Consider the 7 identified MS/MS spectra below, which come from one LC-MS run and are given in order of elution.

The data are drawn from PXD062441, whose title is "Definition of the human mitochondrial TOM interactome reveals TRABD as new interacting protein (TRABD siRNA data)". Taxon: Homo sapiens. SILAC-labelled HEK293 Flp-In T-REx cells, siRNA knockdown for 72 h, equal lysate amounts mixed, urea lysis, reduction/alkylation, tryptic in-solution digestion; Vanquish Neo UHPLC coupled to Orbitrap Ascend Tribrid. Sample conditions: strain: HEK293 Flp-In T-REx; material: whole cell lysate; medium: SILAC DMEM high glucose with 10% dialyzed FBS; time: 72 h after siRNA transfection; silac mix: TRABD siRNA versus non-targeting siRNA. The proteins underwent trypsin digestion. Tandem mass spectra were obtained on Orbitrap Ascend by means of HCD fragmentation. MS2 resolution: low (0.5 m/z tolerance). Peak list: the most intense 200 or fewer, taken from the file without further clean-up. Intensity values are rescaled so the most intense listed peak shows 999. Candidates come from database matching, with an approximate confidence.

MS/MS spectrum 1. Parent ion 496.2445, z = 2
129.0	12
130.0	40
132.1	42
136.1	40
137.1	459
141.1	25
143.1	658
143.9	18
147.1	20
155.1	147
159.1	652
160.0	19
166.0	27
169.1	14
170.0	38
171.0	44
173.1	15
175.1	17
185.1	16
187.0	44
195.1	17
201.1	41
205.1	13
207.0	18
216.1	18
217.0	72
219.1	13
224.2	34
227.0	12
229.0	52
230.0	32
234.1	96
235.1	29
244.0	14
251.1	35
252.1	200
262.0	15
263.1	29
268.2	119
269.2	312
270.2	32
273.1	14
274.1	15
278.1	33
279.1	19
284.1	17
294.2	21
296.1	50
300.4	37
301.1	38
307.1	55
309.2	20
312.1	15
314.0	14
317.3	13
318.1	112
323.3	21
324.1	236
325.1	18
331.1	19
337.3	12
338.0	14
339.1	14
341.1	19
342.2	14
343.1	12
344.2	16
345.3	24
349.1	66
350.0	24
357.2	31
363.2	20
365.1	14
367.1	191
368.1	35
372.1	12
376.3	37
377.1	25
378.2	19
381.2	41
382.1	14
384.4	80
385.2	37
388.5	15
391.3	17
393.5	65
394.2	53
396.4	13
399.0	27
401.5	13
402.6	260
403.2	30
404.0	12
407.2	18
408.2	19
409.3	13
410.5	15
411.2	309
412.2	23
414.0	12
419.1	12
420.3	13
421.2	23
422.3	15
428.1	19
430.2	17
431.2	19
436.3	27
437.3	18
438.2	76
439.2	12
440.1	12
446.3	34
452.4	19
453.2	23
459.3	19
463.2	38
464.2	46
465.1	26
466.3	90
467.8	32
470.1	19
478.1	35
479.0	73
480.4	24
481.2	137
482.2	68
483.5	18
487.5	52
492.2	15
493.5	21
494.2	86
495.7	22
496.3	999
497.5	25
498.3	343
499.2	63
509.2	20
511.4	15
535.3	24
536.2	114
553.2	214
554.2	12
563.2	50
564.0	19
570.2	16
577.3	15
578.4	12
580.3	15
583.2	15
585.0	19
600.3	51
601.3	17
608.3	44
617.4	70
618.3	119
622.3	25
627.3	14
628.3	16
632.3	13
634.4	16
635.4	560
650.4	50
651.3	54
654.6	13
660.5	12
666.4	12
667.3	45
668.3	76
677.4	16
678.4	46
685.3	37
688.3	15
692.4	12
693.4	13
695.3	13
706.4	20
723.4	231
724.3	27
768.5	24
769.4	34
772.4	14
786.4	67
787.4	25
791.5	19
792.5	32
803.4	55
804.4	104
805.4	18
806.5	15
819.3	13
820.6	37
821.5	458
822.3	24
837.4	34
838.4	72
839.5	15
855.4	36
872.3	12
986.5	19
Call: GIWHNDNK(+8)
Reliability: 0.99
Fragment annotation:
- 155.1: y1
- 269.2: y2
- 384.4: y3
- 498.3: y4
- 635.4: y5
- 318.1: y5²⁺
- 821.5: y6
- 411.2: y6²⁺
- 357.2: b3
- 494.2: b4
- 608.3: b5
- 723.4: b6
- 837.4: b7
- 137.1: y1-H2O
- 367.1: y3-NH3
- 481.2: y4-NH3
- 617.4: y5-H2O
- 618.3: y5-NH3
- 803.4: y6-H2O
- 804.4: y6-NH3
- 143.1: a2
- 466.3: a4
- 159.1: imm W
- 368.1: y3-NH3 M+1
- 499.2: y4 M+1
- 724.3: b6 M+1
- 805.4: y6-NH3 M+1
- 822.3: y6 M+1

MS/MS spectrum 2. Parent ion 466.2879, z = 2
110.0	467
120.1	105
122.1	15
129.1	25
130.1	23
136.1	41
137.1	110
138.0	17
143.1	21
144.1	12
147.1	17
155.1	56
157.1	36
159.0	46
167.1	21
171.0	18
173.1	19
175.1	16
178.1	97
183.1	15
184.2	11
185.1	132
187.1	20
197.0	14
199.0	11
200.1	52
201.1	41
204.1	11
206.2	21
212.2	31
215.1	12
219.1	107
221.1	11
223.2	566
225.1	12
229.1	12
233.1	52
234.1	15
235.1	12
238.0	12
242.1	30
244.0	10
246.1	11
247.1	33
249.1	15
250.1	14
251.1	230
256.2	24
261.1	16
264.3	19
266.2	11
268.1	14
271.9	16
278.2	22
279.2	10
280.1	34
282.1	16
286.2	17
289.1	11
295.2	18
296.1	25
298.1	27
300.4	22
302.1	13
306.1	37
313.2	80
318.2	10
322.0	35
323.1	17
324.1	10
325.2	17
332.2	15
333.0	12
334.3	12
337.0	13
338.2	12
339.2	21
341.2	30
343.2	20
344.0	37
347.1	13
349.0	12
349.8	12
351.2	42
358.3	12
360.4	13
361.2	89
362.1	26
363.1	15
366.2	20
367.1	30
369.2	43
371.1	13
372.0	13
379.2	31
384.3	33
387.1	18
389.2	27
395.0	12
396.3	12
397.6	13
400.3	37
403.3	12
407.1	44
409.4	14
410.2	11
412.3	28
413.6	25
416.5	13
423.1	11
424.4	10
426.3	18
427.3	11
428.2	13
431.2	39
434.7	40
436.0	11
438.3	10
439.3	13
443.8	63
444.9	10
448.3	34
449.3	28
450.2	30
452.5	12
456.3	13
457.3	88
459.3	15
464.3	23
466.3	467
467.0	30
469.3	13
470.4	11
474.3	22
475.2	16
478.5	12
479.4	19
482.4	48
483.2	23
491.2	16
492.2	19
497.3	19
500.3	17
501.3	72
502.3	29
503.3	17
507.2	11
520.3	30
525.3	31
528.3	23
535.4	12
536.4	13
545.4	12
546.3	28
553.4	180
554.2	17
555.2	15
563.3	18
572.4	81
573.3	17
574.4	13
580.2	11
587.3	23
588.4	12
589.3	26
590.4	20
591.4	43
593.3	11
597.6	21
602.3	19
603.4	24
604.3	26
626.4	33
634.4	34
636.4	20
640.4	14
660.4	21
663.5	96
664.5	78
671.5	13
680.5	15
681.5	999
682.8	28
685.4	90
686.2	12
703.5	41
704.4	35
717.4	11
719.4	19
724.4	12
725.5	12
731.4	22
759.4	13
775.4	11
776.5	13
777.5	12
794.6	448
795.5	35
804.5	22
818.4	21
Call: HIQALAIR(+10)
Reliability: 0.99
Fragment annotation:
- 185.1: y1
- 298.1: y2
- 369.2: y3
- 482.4: y4
- 553.4: y5
- 681.5: y6
- 794.6: y7
- 251.1: b2
- 379.2: b3
- 450.2: b4
- 634.4: b6
- 663.5: y6-H2O
- 233.1: b2-H2O
- 361.2: b3-H2O
- 546.3: b5-NH3
- 223.2: a2
- 457.3: prec-H2O²⁺
- 795.5: y7 M+1

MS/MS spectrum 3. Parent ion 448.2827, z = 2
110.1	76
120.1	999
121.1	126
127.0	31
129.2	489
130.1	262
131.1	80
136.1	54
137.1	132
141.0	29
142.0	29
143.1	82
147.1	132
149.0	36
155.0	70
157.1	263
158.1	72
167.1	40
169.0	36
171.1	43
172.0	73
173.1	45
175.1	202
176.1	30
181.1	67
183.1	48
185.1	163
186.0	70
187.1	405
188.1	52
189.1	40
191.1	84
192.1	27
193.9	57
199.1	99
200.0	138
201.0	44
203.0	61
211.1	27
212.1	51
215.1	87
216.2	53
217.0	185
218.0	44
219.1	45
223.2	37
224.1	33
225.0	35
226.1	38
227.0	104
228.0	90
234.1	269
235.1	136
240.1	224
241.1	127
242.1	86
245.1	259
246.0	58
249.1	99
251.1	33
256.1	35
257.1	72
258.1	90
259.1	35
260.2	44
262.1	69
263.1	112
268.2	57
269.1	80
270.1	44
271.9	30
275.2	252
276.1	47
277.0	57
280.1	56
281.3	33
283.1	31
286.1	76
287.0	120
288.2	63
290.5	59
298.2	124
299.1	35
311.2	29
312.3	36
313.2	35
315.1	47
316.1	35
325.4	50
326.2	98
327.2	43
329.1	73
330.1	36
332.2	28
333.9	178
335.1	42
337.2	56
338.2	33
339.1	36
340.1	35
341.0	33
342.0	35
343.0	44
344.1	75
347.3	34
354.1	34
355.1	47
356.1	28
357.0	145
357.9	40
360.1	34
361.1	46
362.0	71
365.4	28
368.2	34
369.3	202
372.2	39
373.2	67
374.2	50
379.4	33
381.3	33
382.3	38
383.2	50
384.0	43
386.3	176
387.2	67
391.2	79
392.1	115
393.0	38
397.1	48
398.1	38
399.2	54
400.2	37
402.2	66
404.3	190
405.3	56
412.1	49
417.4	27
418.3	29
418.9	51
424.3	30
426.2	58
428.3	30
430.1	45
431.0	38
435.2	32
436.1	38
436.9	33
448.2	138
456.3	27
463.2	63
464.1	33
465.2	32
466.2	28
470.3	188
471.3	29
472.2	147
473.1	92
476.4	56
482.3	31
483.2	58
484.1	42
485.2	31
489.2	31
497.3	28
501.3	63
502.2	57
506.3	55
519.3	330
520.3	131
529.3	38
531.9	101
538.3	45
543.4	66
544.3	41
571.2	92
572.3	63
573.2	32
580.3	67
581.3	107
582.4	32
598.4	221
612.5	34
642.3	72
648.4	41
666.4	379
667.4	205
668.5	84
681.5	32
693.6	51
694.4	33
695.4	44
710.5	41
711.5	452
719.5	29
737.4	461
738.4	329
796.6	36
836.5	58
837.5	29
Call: AILQATLR(+10)
Reliability: 0.85
Fragment annotation:
- 470.3: y4
- 711.5: y6
- 497.3: b5
- 157.1: a2
- 185.1: y1 or b2
- 298.2: y2 or b3
- 598.4: y5 or b6
- 471.3: y4 M+1

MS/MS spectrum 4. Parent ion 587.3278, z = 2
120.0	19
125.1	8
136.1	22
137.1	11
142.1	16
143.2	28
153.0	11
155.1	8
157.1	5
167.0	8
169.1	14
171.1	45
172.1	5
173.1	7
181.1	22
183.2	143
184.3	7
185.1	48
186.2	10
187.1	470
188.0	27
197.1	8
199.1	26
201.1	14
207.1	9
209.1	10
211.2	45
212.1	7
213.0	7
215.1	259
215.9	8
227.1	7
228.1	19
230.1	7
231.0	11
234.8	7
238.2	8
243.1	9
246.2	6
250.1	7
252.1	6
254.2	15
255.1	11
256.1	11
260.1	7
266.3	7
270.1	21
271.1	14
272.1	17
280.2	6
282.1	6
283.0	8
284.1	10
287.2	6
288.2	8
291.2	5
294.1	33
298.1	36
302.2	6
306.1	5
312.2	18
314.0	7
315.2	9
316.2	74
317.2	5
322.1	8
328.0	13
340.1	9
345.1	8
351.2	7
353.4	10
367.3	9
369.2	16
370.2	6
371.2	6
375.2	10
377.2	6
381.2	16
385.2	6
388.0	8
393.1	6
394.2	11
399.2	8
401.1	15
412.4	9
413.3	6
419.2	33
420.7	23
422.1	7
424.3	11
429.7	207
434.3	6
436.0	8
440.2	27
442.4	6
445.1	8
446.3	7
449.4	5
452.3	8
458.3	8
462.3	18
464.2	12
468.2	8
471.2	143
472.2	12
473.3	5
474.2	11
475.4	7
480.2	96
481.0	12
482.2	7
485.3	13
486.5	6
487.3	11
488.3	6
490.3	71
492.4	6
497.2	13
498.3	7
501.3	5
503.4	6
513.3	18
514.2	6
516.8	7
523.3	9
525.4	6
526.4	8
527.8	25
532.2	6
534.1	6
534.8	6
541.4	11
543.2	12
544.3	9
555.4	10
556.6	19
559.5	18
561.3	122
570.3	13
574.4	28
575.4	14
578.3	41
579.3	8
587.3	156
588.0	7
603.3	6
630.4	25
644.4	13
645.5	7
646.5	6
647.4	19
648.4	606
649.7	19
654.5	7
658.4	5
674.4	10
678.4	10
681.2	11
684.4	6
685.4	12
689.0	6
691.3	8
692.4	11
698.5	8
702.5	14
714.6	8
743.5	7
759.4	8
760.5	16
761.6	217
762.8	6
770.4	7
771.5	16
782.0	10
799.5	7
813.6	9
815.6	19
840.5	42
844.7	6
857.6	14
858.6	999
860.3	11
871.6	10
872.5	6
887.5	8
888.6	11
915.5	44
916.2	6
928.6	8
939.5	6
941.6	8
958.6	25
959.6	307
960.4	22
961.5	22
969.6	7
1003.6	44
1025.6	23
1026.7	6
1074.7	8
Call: TLTPISAAYAR(+10)
Reliability: 0.99
Fragment annotation:
- 185.1: y1
- 419.2: y3
- 490.3: y4
- 561.3: y5
- 648.4: y6
- 761.6: y7
- 858.6: y8
- 429.7: y8²⁺
- 959.6: y9
- 480.2: y9²⁺
- 215.1: b2
- 316.2: b3
- 630.4: y6-H2O
- 840.5: y8-H2O
- 471.2: y9-H2O²⁺
- 298.1: b3-H2O
- 187.1: a2
- 961.5: a10
- 578.3: prec-H2O²⁺
- 136.1: imm Y

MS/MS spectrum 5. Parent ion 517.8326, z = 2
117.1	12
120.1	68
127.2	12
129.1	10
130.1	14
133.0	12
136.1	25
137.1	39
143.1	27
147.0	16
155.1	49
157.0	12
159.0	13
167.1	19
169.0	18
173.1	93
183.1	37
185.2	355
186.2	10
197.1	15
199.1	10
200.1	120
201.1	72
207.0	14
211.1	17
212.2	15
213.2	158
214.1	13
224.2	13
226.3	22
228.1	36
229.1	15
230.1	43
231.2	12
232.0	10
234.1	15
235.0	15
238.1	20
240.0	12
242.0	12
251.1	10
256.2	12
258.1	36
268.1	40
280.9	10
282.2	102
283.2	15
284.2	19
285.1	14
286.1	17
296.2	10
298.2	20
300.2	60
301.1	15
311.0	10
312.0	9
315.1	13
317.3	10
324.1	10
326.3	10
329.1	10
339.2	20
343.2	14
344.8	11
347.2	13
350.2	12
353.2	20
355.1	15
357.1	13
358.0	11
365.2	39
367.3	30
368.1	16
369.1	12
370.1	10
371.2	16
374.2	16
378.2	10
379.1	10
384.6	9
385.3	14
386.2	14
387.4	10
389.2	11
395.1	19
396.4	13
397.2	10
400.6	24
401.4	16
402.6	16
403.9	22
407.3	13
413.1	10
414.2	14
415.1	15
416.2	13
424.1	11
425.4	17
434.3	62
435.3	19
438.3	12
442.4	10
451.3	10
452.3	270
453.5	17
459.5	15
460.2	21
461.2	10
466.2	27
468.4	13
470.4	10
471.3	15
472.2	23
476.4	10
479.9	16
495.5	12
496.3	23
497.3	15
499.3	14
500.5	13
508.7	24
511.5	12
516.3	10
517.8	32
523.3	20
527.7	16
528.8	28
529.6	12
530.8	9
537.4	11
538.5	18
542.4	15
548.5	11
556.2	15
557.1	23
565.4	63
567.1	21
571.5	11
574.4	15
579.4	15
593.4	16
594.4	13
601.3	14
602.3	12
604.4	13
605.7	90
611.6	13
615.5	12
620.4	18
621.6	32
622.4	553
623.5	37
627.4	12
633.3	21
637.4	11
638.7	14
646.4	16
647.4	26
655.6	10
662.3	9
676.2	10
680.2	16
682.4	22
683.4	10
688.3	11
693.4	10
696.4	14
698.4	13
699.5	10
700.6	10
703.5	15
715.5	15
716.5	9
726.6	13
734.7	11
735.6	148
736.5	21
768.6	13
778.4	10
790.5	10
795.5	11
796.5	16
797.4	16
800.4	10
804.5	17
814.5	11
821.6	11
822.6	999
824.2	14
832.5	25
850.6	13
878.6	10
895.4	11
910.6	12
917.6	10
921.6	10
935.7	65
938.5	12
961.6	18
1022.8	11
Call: VLSIGLPVAR(+10)
Reliability: 0.99
Fragment annotation:
- 452.3: y4
- 622.4: y6
- 735.6: y7
- 822.6: y8
- 935.7: y9
- 213.2: b2
- 300.2: b3
- 238.1: y2-H2O
- 434.3: y4-H2O
- 282.2: b3-H2O
- 832.5: b9-H2O
- 185.2: y1 or a2
- 435.3: y4-H2O M+1
- 623.5: y6 M+1
- 736.5: y7 M+1

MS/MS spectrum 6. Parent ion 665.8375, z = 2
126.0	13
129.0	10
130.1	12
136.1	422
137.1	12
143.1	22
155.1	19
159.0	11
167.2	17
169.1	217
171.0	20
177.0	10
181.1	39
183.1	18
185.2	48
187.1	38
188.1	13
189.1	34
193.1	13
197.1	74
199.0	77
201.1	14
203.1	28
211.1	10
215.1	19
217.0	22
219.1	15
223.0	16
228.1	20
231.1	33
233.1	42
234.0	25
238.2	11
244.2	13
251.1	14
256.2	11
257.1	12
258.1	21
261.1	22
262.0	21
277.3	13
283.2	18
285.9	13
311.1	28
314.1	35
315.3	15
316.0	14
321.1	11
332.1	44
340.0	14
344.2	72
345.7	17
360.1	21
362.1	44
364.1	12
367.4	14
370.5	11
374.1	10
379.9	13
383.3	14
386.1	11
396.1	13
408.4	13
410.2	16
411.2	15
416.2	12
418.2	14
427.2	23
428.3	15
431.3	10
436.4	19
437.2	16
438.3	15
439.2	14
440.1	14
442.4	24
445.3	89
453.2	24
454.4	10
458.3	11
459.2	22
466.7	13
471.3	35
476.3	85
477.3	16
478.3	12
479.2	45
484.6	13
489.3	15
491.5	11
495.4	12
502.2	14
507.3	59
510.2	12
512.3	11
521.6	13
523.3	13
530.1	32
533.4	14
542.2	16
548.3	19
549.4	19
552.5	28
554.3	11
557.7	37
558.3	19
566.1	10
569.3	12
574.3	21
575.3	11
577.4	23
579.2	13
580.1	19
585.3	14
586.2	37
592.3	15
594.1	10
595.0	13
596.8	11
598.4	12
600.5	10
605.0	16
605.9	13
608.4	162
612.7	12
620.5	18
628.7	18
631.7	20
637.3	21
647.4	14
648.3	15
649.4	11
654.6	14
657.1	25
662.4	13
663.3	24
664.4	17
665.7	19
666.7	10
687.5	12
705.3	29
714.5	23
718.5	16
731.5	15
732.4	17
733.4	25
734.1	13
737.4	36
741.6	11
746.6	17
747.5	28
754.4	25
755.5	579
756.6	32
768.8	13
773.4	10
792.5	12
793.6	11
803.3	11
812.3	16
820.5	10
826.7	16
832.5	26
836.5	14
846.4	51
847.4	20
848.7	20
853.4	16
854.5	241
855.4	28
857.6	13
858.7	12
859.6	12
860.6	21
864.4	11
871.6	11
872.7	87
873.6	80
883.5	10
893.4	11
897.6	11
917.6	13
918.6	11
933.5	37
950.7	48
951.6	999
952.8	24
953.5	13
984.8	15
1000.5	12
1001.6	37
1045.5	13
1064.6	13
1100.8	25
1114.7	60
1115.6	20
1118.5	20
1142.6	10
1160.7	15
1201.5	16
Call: ESYPVFYLFR(+10)
Reliability: 0.99
Fragment annotation:
- 185.2: y1
- 445.3: y3
- 608.4: y4
- 755.5: y5
- 854.5: y6
- 951.6: y7
- 476.3: y7²⁺
- 1114.7: y8
- 217.0: b2
- 737.4: y5-H2O
- 199.0: b2-H2O
- 362.1: b3-H2O
- 459.2: b4-H2O
- 705.3: b6-H2O
- 189.1: a2
- 136.1: imm Y
- 756.6: y5 M+1
- 855.4: y6 M+1
- 952.8: y7 M+1
- 1115.6: y8 M+1

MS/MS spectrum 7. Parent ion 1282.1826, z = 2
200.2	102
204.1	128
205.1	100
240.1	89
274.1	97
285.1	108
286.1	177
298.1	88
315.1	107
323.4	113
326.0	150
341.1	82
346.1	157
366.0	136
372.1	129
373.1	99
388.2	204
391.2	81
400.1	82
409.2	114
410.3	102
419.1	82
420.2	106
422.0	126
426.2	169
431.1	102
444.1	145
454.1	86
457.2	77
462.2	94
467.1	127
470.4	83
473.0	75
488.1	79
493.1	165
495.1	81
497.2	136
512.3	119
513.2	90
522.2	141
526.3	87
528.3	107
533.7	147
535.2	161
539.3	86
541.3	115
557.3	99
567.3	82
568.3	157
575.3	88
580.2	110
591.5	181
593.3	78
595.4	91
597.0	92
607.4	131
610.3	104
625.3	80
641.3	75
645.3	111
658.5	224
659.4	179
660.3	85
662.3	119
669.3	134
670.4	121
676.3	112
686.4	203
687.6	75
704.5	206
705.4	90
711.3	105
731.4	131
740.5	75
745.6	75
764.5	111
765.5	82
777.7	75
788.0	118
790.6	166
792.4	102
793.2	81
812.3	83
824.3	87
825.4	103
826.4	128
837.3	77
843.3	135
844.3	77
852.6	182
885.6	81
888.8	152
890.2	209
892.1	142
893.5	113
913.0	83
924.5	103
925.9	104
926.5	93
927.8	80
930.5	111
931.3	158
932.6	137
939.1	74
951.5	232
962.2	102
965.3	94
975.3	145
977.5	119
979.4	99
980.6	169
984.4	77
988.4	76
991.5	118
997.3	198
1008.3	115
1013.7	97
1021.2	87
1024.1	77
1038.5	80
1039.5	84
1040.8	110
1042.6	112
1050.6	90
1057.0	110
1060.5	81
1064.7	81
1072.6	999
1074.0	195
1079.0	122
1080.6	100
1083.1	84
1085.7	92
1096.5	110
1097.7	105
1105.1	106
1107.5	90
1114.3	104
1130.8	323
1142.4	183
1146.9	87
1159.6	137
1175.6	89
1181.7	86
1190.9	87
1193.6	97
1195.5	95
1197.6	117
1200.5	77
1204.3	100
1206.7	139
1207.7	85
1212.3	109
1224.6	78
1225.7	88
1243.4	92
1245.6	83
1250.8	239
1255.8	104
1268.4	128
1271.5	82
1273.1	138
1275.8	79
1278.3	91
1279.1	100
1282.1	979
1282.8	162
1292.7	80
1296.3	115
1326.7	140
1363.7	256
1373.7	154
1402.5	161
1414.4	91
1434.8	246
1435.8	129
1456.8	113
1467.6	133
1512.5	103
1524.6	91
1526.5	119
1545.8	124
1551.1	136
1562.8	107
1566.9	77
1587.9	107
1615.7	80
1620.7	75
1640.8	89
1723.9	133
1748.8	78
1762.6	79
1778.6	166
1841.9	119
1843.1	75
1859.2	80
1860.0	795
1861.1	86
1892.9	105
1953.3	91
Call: GVEITGFPEAQALGLEVFHAGTALK(+8)
Reliability: 0.90
Fragment annotation:
- 497.2: y5
- 568.3: y6
- 852.6: y8
- 951.5: y9
- 1080.6: y10
- 1193.6: y11
- 1250.8: y12
- 1363.7: y13
- 1434.8: y14
- 1562.8: y15
- 1860.0: y18
- 286.1: b3
- 557.3: b6
- 704.5: b7
- 930.5: b9
- 1200.5: b12
- 1843.1: y18-NH3
- 1130.8: y22-H2O²⁺
- 539.3: b6-H2O
- 686.4: b7-H2O
- 984.4: b10-NH3
- 676.3: a7
- 687.6: b7-H2O M+1
- 1435.8: y14 M+1
- 1861.1: y18 M+1